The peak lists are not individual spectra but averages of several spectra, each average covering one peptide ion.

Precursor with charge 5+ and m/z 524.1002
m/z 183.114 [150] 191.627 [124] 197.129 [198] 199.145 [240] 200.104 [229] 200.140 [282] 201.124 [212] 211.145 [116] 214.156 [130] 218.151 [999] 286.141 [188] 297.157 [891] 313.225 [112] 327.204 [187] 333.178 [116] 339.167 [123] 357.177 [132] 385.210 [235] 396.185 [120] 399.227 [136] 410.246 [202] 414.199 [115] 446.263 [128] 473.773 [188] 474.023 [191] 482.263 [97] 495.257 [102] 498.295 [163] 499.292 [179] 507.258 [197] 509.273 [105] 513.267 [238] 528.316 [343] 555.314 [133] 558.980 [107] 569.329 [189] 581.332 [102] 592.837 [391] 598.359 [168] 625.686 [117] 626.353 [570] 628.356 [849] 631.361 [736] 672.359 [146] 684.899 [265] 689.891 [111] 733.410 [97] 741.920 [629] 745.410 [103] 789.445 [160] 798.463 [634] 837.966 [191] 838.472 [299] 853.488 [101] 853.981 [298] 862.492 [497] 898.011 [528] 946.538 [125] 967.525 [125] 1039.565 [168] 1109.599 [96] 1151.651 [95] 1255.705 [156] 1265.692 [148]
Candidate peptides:
1) VVADIAGVPAQINIAEVRKPELDAK (very strong, 99%)
Mods: none
Chemical formula: C116H198N32O36
Calculated monoisotopic mass: 2615.4647 Da
Bond coverage: 18 of 24
Species: Escherichia coli
Residues the ladder does not order: A3-D4, V17-K19, P20-E21, A24-K25
Ion assignments: VP internal = 197.13; b2 = 199.15; AQ internal = 200.10; y2-18 = 200.14; y2-17 = 201.12; y2 = 218.15; VAD internal = 286.14; PAQ internal = 297.16; y3 = 333.18; DIAG internal = 357.18; b4 = 385.21; VADI internal = 399.23; PAQI internal = 410.25; y4 = 446.26; b5 = 498.30; y9^2+ = 528.32; b6 = 569.33; y10^2+ = 592.84; a7 = 598.36; b7 = 626.35; y11^2+ = 628.36; y17^3+ = 631.36; y6 = 672.36; y12^2+ = 684.90; y13-17^2+ = 733.41; y13^2+ = 741.92; y14^2+ = 798.46; y15-18^2+ = 853.49; y15-17^2+ = 853.98; y15^2+ = 862.49; y16^2+ = 898.01; y17^2+ = 946.54; y11 = 1255.71

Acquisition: The sample comes from Escherichia coli. The method of fragmentation was HCD.